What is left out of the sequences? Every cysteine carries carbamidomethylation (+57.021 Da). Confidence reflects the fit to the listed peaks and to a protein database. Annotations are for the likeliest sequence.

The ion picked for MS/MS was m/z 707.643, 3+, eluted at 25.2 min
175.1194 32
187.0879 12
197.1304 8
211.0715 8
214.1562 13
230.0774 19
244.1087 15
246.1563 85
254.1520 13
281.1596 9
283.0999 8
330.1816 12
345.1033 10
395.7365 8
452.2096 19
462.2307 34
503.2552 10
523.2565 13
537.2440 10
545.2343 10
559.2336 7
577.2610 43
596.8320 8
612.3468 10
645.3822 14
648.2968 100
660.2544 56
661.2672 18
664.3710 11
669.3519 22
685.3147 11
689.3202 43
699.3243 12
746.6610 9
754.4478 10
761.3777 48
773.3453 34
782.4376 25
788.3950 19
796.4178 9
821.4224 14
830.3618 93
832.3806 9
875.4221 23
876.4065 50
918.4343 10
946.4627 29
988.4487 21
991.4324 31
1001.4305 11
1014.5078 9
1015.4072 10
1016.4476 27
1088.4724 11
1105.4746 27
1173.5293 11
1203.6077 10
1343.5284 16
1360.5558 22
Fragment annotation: y1 175.1194, y2 246.1563, y4 462.2307, y5 577.2610, y6 648.2968, y7 761.3777, y8 876.4065, y9 991.4324, y10 1105.4746, b5 545.2343, b6 660.2544, b7 773.3453, b8 830.3618, b9 1016.4476, b12 1360.5558, b12-NH3 1343.5284, a9 988.4487, ND internal 230.0774, GW internal 244.1087, NDD internal 345.1033
Ranking:
1) GDRSEDLGWNDDLADTDAR (99%)
Elemental formula: C85H129N27O37; Theoretical neutral mass: 2119.9043 Da; Bonds covered: 13 of 18; Neutral mass: 2119.907 Da; Stretches of unproven order: G1-E5, T16-D17

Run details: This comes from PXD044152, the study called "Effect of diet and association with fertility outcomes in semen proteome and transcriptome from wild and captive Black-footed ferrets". Organism: Mustela nigripes. Sample details: material: semen (pooled by diet group); method: C18 nanoLC 60 min, Orbitrap Exploris 480, data-dependent acquisition. Enzymatic digestion was performed using trypsin.